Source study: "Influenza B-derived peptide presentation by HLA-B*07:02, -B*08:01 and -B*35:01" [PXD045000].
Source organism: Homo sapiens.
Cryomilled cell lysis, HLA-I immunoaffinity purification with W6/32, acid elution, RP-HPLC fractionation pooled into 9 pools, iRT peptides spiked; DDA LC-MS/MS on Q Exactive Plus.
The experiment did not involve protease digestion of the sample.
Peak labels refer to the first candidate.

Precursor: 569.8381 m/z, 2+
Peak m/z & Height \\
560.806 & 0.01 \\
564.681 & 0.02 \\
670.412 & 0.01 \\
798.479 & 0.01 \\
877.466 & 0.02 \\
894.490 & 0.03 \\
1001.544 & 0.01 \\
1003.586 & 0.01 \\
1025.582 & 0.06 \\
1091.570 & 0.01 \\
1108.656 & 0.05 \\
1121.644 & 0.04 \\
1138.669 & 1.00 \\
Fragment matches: {"798.479": "y7", "894.490": "b8", "877.466": "b8-NH3", "1138.669": "p"}
Ranking:
#1 SPRSNPVRLL | tentative, 60%
#2 something unlisted | tentative, 40%